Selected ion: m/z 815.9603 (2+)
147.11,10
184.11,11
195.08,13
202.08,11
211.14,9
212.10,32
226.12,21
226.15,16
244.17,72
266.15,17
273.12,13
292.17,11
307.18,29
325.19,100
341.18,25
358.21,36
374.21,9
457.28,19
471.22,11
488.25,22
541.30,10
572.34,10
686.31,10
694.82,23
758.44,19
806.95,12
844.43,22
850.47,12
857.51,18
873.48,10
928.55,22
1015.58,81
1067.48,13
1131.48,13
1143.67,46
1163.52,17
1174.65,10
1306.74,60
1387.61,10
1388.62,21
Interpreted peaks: 147.11 y1 +K | 244.17 y2 +P | 358.21 y3 +N | 457.28 y4 +V | 758.44 y7 +TTV | 857.51 y8 +V | 928.55 y9 +A | 1015.58 y10 +S | 1143.67 y11 +K | 572.34 y11 2+ | 1306.74 y12 +Y | 212.10 b2 +NP | 325.19 b3 +I | 488.25 b4 +Y | 873.48 b8 | 1174.65 b11 +TTV | 226.15 y2-H2O | 341.18 y3-NH3 | 195.08 b2-NH3 | 307.18 b3-H2O | 471.22 b4-NH3 | 184.11 a2 | 806.95 precursor-H2O 2+ | 211.14 PI internal | 292.17 YK internal | 374.21 PIY internal
Call: NPIYKSAVTTVVNPK
Estimated confidence: firm, 99%
Not ruled out: n/a
Precursor error: -1.8 ppm | Explained intensity: 77% | Species: Mus musculus

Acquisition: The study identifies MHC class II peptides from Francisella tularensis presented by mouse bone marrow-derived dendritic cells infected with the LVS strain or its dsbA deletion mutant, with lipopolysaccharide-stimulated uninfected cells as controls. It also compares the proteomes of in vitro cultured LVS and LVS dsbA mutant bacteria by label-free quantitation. MHC-II (I-Ab) complexes were immunoprecipitated with Y-3P antibody, acid-eluted and cleaned by SCX and C18 solid-phase extraction. Bacterial pellets were lysed in SDC and digested with Lys-C/trypsin. Nano-LC C18 reversed phase with positive-mode HCD DDA on a Q Exactive. Prep note: protease digestion skipped. Source instrument: Q Exactive.